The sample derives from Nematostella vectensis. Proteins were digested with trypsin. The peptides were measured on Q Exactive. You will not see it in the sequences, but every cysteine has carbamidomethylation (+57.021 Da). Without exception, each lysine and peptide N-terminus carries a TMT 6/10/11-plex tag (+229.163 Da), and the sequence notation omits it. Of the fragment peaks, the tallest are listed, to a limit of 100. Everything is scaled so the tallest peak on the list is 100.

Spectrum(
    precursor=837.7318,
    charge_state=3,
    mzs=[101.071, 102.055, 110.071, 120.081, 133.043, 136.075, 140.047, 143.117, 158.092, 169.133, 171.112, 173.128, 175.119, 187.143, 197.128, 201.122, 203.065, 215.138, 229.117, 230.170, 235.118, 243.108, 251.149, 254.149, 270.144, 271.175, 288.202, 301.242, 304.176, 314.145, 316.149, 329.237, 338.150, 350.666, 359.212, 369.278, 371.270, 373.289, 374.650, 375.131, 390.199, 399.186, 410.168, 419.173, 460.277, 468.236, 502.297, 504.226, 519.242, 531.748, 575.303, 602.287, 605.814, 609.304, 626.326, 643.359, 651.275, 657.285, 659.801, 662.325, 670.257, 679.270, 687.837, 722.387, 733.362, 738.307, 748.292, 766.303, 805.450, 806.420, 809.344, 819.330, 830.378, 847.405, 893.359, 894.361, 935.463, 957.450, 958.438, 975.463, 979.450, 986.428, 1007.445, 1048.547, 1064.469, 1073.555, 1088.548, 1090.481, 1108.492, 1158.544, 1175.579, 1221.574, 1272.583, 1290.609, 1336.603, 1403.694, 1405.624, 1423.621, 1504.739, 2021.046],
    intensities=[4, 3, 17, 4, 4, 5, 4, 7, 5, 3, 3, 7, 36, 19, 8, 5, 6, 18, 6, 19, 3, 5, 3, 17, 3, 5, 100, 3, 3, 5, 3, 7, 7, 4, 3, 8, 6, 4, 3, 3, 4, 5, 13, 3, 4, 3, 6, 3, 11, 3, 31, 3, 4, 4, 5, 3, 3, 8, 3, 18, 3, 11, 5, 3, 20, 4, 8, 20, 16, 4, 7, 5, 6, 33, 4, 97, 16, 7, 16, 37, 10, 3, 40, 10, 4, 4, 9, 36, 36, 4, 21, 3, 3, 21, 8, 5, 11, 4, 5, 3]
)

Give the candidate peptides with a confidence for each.
CECSAGLTLDSIQNACVDLR (confident, 99%)

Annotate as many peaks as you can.
175.12: y_1
288.20: y_2
502.30: y_4
662.33: y_5
733.36: y_6
847.41: y_7
975.46: y_8
1088.55: y_9
1175.58: y_10
1290.61: y_11
1403.69: y_12
1504.74: y_13
390.20: b_1
519.24: b_2
679.27: b_3
766.30: b_4
894.36: b_6
1007.45: b_7
1108.49: b_8
1221.57: b_9
1336.60: b_10
1423.62: b_11
158.09: y_1-17
271.18: y_2-17
830.38: y_7-17
957.45: y_8-18
958.44: y_8-17
1158.54: y_10-17
748.29: b_4-18
819.33: b_5-18
1090.48: b_8-18
1405.62: b_11-18
651.28: a_3
738.31: a_4
979.45: a_7
143.12: int GL-28
171.11: int GL
173.13: int SI-28
187.14: int LT-28
197.13: int LT-18
201.12: int SI
203.07: int DS
215.14: int LT
229.12: int LD
243.11: int QN
314.15: int QNA
316.15: int LDS
375.13: int CVD
101.07: imm Q
102.06: imm E
133.04: imm C(cam)
230.17: cleaved tag

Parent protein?
Uncharacterized protein (NEMVEDRAFT_v1g224395, A7TA59), residues 42 to 61.

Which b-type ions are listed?
b1, b2, b3, b4, b6, b7, b8, b9, b10 and b11.

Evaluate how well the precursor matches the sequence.
-1.2 ppm, based on a calculated m/z of 837.7328.